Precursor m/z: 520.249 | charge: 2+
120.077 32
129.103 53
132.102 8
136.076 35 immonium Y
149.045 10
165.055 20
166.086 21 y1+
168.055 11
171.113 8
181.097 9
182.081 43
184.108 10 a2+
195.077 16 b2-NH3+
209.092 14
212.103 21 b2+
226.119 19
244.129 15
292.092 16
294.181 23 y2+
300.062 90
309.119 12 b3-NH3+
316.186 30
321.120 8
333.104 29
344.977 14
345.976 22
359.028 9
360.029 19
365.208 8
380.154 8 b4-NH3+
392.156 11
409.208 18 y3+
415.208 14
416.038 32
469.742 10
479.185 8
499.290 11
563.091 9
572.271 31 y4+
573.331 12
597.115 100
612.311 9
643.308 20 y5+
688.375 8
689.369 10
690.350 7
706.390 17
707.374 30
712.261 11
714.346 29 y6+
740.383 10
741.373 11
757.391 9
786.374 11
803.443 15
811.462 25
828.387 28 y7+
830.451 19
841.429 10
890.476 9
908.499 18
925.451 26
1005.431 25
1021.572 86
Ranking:
1. NPNAAYDKF | near certain
Modified residues: none
Formula: C47H66N12O15
Calculated monoisotopic mass: 1038.4771 Da
Bonds covered: 7 of 8
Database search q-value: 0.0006
From protein: Dynactin subunit 2 (DCTN2, Q13561)
Organism: Homo sapiens
Neutral mass: 1038.483 Da

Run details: The sample was prepared from Homo sapiens. Which protease was used? None; the peptides were measured undigested. The measurements were made on Q Exactive.